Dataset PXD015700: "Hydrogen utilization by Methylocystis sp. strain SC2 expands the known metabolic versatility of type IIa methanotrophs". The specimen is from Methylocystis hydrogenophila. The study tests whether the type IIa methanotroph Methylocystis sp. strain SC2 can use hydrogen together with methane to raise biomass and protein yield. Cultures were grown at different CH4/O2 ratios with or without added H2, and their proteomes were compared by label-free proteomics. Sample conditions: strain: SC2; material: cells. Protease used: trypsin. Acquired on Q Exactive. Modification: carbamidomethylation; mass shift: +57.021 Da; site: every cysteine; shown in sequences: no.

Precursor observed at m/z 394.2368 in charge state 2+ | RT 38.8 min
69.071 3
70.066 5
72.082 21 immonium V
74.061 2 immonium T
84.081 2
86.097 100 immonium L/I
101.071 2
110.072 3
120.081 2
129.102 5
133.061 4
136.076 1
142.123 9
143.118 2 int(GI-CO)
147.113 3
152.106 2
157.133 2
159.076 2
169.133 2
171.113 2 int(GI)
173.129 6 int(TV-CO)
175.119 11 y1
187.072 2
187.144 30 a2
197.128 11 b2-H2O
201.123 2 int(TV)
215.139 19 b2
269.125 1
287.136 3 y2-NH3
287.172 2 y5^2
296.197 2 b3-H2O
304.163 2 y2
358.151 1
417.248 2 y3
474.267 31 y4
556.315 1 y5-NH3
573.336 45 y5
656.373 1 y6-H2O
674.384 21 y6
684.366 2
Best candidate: ITVGIER
Assignment confidence: confident
Molecular formula: C34H62N10O11 | Calculated mass: 786.4600 Da | Bonds covered: 6 of 6 | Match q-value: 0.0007 | Observed mass: 786.459 Da | Order not shown by the fragments: none